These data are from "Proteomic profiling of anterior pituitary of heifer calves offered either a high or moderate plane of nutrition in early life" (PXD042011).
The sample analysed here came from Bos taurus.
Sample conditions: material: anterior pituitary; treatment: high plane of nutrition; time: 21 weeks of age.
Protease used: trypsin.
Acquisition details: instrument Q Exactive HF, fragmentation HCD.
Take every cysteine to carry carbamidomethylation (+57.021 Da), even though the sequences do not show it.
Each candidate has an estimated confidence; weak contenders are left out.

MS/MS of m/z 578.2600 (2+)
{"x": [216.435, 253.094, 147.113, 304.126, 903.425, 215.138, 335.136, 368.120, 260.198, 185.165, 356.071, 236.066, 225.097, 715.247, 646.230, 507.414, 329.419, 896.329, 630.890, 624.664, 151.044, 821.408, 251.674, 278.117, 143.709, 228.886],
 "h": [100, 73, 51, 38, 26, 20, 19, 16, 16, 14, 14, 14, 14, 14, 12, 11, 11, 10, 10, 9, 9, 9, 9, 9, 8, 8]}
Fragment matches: [(147.11, "y1 +K"), (260.20, "y2 +I"), (903.43, "y7"), (253.09, "b2 +DH"), (368.12, "b3 +D"), (646.23, "b5 +MF"), (896.33, "b7 +SY"), (715.25, "b6-H2O"), (225.10, "a2")]
Best candidate: DHDMFSYIK, confident
PTMs: none
Formula: C52H74N12O16S
Theoretical neutral mass: 1154.5066 Da
Mass error: -1.0 ppm
Matched intensity: 42%
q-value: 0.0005
Organism: Bos taurus
Order taken from the database: D1-H2, M4-F5, S6-Y7